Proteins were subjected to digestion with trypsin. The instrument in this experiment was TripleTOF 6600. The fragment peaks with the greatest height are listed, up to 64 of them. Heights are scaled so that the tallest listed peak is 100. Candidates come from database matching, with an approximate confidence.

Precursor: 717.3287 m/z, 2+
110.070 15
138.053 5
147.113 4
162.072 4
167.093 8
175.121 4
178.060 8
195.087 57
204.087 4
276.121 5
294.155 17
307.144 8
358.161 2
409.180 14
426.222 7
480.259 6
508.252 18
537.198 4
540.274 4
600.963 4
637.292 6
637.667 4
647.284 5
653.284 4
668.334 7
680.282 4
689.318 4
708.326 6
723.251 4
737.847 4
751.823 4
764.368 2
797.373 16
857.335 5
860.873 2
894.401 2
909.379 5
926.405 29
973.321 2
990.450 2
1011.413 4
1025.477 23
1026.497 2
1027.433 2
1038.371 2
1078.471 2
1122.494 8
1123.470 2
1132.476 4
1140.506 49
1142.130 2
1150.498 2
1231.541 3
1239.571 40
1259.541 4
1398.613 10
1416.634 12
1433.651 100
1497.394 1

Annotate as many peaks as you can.
imm(H): 110.070
a2: 167.093
y1: 175.121
b2: 195.087
b3: 294.155
int(VEE): 358.161
b4: 409.180
y3: 426.222
a5: 480.259
b5: 508.252
y4: 540.274
b6: 637.292
y5: 668.334
precursor-H2O^2: 708.326
y6: 797.373
b8: 894.401
y7-NH3: 909.379
y7: 926.405
y8: 1025.477
b10: 1122.494
y9-NH3: 1123.470
y9: 1140.506
a11: 1231.541
y10: 1239.571
b11: 1259.541
precursor: 1433.651

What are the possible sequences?
  GHVDVEEQNNHR [99%]

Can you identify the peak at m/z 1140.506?
At m/z 1140.506 the ion is y9, which denotes the last 9 residues (DVEEQNNHR), charge 1+.

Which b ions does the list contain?
b2, b3, b4, b5, b6, b8, b10 and b11.

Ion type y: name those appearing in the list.
y1, y3, y4, y5, y6, y7, y8, y9 and y10.